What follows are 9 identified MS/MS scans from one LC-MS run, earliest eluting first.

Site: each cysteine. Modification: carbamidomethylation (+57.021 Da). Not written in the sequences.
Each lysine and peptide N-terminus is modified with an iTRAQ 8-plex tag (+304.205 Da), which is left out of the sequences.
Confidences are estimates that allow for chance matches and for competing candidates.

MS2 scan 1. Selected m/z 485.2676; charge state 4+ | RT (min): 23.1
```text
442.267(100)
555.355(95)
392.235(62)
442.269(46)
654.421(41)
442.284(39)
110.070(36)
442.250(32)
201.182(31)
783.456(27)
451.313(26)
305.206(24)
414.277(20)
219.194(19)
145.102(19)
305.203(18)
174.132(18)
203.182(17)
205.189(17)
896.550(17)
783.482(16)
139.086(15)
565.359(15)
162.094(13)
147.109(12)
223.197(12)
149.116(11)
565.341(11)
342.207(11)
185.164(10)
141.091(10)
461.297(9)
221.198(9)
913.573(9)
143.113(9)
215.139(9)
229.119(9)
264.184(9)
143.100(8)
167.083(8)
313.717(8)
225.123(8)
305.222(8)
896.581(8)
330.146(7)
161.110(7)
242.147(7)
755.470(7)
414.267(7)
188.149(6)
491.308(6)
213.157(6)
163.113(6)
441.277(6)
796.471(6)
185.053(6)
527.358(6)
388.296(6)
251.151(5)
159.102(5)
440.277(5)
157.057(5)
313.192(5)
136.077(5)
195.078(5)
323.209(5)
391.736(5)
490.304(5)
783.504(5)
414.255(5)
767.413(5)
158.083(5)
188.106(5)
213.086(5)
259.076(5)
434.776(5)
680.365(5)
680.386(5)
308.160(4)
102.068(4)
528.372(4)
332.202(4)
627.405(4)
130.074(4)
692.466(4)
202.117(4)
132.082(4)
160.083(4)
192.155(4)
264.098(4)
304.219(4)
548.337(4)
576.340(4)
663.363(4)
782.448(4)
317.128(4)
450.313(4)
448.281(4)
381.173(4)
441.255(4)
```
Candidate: HLVELQM[Oxidation]SDNK
ID confidence: secure, 99%
Alternatives: none close
Mods: oxidation on M7 | Calculated monoisotopic mass: 1937.0502 Da | Explained intensity: 34% | Stretches of unproven order: Q6-M7
Fragment annotation:
b2+	555.355
b4++	392.235
b1+	442.269
b3+	654.421
imm(H)	110.070
b4+	783.456
y1+	451.313
a1+	414.277
b5+	896.550
y2+	565.359
a4+	755.470
a2+	527.358
y4+	767.413
y3+	680.386
y2-NH3+	548.337
y3-NH3+	663.363

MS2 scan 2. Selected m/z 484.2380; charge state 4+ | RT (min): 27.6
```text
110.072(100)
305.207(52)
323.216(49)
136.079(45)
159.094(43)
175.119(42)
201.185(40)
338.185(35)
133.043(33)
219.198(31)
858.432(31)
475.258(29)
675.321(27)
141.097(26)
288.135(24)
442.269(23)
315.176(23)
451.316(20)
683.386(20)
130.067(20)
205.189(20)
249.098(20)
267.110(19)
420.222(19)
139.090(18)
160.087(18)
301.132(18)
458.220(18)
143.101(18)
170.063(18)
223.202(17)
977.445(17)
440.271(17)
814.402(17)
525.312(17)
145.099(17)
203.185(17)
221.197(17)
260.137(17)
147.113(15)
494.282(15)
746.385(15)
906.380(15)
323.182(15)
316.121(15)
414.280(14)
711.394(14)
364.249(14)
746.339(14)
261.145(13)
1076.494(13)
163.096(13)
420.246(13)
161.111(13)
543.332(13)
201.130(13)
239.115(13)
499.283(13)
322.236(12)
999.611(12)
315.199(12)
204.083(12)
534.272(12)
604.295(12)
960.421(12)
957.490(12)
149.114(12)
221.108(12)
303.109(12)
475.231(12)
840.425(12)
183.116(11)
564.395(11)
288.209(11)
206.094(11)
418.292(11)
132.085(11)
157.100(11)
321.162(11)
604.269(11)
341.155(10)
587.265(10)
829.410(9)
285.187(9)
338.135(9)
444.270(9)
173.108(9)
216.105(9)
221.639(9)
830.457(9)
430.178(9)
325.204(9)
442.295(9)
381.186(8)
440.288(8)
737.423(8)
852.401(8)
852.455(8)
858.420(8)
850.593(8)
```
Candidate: HTWEVACAAEHYR
ID confidence: secure, 99%
Alternatives: none close
Mods: only the fixed ones | Calculated monoisotopic mass: 1932.9208 Da | Explained intensity: 31% | Stretches of unproven order: T2-E4, C7-A8, E10-H11
Fragment annotation:
imm(H)	110.072
imm(Y)	136.079
imm(W)	159.094
y1+	175.119
y2+	338.185
imm(C(cam))	133.043
b4+	858.432
y5+	675.321
b1+	442.269
y3-NH3+	458.220
y8+	977.445
b2-H2O+	525.312
y7+	906.380
a1+	414.280
b3-H2O+	711.394
y9+	1076.494
y4+	604.295
b4-H2O+	840.425
y2-NH3+	321.162
y4-NH3+	587.265
b1++	221.639

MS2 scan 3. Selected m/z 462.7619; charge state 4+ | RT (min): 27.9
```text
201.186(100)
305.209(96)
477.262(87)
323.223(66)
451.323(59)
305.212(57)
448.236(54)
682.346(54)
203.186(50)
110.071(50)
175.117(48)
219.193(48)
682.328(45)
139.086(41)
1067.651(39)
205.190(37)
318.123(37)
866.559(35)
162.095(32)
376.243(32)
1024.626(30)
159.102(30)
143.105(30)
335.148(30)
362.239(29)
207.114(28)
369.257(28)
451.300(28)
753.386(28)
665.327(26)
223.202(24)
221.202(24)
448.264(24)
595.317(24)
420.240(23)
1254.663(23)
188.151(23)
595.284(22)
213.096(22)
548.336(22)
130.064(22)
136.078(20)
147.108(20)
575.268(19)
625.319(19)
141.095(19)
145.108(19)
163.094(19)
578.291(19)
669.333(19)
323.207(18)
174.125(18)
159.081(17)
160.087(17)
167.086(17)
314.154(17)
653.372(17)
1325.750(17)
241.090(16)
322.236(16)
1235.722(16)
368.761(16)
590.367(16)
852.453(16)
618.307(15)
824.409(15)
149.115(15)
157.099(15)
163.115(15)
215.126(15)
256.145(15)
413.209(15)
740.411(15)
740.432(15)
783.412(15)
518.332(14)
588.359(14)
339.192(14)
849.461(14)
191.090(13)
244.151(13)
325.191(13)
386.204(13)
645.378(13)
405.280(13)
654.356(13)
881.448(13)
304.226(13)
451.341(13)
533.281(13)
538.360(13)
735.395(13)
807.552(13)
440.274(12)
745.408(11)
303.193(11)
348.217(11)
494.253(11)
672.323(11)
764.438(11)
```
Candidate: KETGAASFLCR
ID confidence: secure, 99%
Alternatives: none close
Mods: only the fixed ones | Calculated monoisotopic mass: 1847.0185 Da | Explained intensity: 18% | Stretches of unproven order: T3-G4, S7-F8
Fragment annotation:
tag ion	305.212
y3+	448.236
y1+	175.117
y5+	682.328
y2-NH3+	318.123
b2+	866.559
b4+	1024.626
y2+	335.148
b1++	369.257
y6+	753.386
b5++	548.336
b7-H2O+	1235.722
y7+	824.409

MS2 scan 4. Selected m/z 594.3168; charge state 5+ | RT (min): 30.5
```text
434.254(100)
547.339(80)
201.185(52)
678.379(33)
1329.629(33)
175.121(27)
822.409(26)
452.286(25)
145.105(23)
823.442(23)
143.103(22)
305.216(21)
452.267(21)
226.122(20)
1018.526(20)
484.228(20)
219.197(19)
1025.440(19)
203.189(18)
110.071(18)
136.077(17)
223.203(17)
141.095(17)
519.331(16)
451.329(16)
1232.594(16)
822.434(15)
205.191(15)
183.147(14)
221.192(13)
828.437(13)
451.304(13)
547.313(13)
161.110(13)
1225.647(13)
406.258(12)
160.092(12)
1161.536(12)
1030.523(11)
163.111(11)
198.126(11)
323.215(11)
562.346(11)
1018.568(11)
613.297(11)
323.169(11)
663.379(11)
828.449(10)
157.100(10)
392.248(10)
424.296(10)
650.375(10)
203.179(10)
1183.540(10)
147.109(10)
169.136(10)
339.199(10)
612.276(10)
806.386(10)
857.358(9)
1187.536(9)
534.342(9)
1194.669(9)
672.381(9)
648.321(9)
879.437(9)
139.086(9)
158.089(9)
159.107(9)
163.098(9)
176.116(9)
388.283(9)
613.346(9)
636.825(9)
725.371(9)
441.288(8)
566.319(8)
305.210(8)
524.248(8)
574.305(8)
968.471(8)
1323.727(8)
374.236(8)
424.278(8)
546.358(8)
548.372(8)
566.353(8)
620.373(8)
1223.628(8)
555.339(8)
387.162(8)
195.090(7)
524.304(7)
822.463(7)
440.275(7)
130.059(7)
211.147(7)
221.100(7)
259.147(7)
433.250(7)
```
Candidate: ELMPPQAGMEKEPVPLQHGDR
ID confidence: secure, 99%
Alternatives: none close
Mods: only the fixed ones | Calculated monoisotopic mass: 2966.5568 Da | Explained intensity: 28% | Stretches of unproven order: P4-K11, P13-V14, H18-D20
Fragment annotation:
b1+	434.254
b2+	547.339
b3+	678.379
y1+	175.121
tag ion	305.216
y9+	1018.526
y4+	484.228
imm(H)	110.071
y7+	822.434
a1+	406.258
internal PPQ	323.169
a3+	650.375
y5+	612.276
internal PVPLQH	672.381
y6+	725.371
y10++	574.305

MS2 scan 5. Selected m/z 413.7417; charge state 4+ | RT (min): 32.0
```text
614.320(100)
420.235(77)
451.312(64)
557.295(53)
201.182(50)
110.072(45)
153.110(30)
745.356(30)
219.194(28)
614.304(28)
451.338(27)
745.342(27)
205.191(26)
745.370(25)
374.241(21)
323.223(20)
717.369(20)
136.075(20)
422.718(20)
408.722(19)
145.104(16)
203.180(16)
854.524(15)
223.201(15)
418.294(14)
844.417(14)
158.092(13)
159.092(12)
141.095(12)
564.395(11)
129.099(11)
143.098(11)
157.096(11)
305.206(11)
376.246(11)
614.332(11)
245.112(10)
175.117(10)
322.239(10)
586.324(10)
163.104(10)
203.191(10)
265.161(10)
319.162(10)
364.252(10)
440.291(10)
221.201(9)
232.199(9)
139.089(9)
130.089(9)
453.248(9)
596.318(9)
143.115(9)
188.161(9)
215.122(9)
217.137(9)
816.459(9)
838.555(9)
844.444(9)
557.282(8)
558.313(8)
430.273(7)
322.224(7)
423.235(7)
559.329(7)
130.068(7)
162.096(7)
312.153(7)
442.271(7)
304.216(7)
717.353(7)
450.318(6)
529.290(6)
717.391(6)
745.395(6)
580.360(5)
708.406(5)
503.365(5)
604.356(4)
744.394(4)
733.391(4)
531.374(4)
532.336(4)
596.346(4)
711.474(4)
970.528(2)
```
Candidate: DHGMVPFIK
ID confidence: secure, 99%
Alternatives: none close
Mods: only the fixed ones | Calculated monoisotopic mass: 1650.9377 Da | Explained intensity: 34% | Stretches of unproven order: none
Fragment annotation:
b3+	614.320
b1+	420.235
y1+	451.312
b2+	557.295
imm(H)	110.072
b4+	745.356
b5++	422.718
b5+	844.417
y2+	564.395
a3+	586.324
b3-H2O+	596.318
a2+	529.290
y3+	711.474

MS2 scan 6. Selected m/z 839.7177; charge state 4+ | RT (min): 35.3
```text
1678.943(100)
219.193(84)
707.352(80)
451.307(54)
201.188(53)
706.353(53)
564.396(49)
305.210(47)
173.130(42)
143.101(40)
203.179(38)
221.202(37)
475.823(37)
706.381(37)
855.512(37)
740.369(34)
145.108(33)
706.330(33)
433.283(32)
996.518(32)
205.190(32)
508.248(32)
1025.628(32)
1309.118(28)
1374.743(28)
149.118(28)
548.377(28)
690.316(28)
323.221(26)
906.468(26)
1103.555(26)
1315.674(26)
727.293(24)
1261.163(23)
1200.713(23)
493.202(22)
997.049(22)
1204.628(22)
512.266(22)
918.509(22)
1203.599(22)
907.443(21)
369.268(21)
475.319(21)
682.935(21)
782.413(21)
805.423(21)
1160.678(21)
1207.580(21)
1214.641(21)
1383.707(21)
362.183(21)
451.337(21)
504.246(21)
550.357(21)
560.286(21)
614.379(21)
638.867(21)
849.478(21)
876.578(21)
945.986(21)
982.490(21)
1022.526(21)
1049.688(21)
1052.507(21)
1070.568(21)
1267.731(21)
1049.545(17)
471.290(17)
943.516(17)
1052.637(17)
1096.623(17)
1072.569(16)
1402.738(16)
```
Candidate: KVNVTVDYIRPASPATETVPAFSER
ID confidence: probable, 90%
Alternatives: none close
Mods: only the fixed ones | Calculated monoisotopic mass: 3354.8397 Da | Explained intensity: 14% | Stretches of unproven order: K1-N3, V6-D7, Y8-P14, A15-E17, P20-R25
Fragment annotation:
y6+	706.353
b3++	475.823
y18++	996.518
y8+	906.468
y20++	1103.555
y22++	1203.599
b7++	682.935
y7+	805.423
y11+	1207.580
b4+	1049.688
b18-NH3++	1267.731

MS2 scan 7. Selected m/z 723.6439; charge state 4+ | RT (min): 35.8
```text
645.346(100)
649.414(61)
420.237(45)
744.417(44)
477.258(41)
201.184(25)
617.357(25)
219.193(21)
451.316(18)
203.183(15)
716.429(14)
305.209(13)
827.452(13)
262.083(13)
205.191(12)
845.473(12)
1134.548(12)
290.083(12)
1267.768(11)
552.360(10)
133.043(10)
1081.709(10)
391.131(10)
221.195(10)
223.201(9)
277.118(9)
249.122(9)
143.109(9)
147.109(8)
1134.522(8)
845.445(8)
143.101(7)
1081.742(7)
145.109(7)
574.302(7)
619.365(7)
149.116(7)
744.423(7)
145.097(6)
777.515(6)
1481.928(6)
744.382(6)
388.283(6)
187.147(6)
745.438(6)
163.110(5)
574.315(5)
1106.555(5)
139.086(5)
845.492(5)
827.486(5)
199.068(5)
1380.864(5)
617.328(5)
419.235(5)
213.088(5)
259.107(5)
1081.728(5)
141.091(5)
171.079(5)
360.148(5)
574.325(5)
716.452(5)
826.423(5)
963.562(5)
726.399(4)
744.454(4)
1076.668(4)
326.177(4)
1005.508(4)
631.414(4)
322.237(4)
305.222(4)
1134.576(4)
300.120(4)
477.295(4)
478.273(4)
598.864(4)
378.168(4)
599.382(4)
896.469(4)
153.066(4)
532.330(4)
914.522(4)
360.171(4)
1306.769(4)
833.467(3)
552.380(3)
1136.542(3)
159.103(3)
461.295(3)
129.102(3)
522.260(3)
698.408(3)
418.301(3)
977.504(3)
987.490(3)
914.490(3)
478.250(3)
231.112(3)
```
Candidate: DGPAVTCEFETLADKPTK
ID confidence: secure, 99%
Alternatives: none close
Mods: only the fixed ones | Calculated monoisotopic mass: 2890.5514 Da | Explained intensity: 52% | Stretches of unproven order: F9-E10, A13-D14
Fragment annotation:
b4+	645.346
y3+	649.414
b1+	420.237
b5+	744.417
b2+	477.258
a4+	617.357
y1+	451.316
b6-H2O+	827.452
internal TC	262.083
b6+	845.473
b8+	1134.548
y6+	1267.768
y2+	552.360
imm(C(cam))	133.043
internal EF	277.118
internal EF-CO	249.122
internal ADK	619.365
y8+	1481.928
b3+	574.315
y7+	1380.864
internal EF-H2O	259.107
y4+	1081.728
b5-H2O+	726.399
b7+	1005.508
y3-H2O+	631.414
a7+	977.504
b7-H2O+	987.490

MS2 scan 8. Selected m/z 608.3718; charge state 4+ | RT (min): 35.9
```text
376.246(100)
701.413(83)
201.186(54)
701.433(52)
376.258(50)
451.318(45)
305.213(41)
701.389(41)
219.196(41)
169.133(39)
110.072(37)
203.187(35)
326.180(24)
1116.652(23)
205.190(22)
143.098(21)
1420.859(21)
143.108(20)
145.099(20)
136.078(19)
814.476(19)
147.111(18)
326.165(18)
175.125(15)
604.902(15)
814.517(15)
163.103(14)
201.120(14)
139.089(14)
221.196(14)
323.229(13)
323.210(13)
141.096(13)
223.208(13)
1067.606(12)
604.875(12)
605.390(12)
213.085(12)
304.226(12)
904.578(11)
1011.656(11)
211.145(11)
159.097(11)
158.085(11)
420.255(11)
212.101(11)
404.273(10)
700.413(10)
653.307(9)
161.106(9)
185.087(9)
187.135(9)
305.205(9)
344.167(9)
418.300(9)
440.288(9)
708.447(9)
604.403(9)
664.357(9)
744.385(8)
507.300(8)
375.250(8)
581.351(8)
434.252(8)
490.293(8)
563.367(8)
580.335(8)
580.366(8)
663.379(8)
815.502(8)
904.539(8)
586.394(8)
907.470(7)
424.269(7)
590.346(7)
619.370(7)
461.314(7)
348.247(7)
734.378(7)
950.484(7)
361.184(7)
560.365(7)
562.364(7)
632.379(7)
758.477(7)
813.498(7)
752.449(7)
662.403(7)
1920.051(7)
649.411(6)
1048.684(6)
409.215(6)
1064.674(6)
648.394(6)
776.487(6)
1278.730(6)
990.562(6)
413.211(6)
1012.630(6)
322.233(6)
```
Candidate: APLDIPVPDPVKEK
ID confidence: secure, 99%
Alternatives: none close
Mods: only the fixed ones | Calculated monoisotopic mass: 2429.4662 Da | Explained intensity: 21% | Stretches of unproven order: P2-L3, I5-V7, P10-K12
Fragment annotation:
b1+	376.246
b4+	701.413
y1+	451.318
tag ion	305.213
y7+	1420.859
y5++	604.902
y2+	580.366
b3+	586.394
y6++	662.403

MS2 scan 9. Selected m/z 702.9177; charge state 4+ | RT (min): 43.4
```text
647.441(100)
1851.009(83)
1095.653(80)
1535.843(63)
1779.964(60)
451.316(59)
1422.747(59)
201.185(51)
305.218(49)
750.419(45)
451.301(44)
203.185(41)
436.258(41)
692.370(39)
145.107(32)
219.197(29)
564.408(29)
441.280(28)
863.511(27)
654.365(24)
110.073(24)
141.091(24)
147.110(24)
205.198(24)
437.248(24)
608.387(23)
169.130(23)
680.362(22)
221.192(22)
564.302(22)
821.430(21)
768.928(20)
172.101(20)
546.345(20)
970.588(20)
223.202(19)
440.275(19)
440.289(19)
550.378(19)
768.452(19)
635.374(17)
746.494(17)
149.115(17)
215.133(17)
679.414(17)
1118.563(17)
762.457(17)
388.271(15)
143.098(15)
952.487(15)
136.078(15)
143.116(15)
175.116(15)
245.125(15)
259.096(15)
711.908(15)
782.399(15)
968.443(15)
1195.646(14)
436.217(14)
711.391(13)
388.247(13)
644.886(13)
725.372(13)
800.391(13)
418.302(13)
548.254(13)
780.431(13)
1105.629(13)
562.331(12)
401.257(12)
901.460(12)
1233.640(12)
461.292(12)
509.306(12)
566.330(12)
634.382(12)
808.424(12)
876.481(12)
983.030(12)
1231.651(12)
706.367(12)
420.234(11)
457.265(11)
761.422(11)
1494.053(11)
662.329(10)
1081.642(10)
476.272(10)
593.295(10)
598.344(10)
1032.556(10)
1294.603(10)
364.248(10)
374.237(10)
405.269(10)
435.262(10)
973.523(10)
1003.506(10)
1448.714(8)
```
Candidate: TCPKPDDLPFAIVVPVK
ID confidence: secure, 99%
Alternatives: none close
Mods: only the fixed ones | Calculated monoisotopic mass: 2807.6387 Da | Explained intensity: 27% | Stretches of unproven order: T1-K4, P5-D6, P9-F10, I12-V13
Fragment annotation:
y3+	647.441
b11+	1851.009
b4+	1095.653
b8+	1535.843
b10+	1779.964
y1+	451.316
b7+	1422.747
b6++	654.365
y2+	550.378
y4+	746.494
b9-NH3++	808.424
b12-H2O++	973.523

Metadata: The sample is from Felis catus. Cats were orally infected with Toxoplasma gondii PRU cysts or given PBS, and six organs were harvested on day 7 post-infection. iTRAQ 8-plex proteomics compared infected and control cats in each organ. The sample: time: 7 days post-infection. Protease: trypsin. The data come from TripleTOF 5600.